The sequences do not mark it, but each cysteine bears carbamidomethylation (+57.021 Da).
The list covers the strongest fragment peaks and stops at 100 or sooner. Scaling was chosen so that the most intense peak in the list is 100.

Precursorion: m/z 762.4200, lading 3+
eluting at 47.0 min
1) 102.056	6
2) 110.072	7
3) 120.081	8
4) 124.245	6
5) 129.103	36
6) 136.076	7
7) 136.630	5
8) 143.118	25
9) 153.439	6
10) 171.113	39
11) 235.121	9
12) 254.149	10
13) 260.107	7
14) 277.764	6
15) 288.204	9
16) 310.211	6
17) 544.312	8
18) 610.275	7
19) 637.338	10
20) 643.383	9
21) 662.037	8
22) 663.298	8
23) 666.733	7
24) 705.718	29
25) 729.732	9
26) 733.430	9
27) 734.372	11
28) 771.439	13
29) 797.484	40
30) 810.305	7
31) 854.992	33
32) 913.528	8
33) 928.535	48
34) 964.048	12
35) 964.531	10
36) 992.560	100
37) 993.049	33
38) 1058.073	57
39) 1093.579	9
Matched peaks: 544.31 y5, 643.38 y6, 771.44 y8, 913.53 y10, 733.43 y15++, 797.48 y16++, 854.99 y17++, 928.54 y18++, 964.05 y19++, 992.56 y20++, 662.04 y20+++, 1058.07 y21++, 705.72 y21+++, 1093.58 y22++, 171.11 b2, 637.34 b12++, 143.12 a2, 260.11 int. AMG, 120.08 imm F
Rank 1: VAMGAFDKTRPVVAAGAVGLAQR (99%)
Modifications: none
Formula: C100H169N31O28S
Bonds covered: 13 of 22
Protein: Medium-chain specific acyl-CoA dehydrogenase, mitochondrial (ACADM, P11310)
Species: Homo sapiens
Precursor neutral mass: 2284.238 Da
Residues whose order the peaks leave open: T9-V12, G16-A17, G19-R23

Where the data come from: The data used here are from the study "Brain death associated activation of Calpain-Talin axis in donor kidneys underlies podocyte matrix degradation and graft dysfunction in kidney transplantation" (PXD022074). Derived from Homo sapiens. Recorded for this sample: run type: fraction series; material: kidney cortex biopsy, pooled; fraction: gel slice 15. Proteins were digested with trypsin. Instrument = Q Exactive HF.